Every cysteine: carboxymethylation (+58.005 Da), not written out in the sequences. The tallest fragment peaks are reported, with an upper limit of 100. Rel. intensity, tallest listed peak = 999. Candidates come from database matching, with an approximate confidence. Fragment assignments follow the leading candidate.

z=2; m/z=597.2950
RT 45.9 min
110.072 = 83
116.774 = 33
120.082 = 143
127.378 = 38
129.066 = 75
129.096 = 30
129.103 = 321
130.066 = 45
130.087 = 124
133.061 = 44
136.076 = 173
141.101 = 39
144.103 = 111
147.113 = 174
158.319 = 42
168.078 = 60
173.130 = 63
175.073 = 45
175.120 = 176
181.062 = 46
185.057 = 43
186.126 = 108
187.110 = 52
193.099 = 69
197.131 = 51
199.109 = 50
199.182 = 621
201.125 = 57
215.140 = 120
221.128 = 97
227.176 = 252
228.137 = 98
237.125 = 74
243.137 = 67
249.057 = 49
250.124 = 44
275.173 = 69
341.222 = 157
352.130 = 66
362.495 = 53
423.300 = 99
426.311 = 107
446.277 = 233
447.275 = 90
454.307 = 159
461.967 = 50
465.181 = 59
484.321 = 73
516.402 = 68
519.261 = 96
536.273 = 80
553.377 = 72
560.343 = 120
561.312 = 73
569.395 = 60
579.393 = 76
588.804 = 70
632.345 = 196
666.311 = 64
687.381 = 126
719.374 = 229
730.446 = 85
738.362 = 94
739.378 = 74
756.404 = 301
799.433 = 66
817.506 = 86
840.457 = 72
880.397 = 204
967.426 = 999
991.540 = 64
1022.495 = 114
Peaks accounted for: [(175.120, "y1"), (199.182, "a2"), (227.176, "b2"), (446.277, "y4"), (561.312, "y5"), (632.345, "y6"), (719.374, "y7"), (880.397, "y8"), (967.426, "y9")]
Peptide matches:
#1 LLSCSADGTLR, 85%
#2 LLSCSADGTIR, 10%
Chemical formula: C48H84N14O19S | Error: -0.3 ppm | Share of listed intensity explained: 35% | Cleavages seen: 7 of 10 | Measured neutral mass: 1192.575 Da | Stretches of unproven order: G8-L10

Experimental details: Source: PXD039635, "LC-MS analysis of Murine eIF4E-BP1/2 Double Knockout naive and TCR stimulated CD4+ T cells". The origin of the sample is Mus musculus. Sample details: material: CD4+ T cells. Peptides were generated by digestion with trypsin. MS used: Orbitrap Fusion.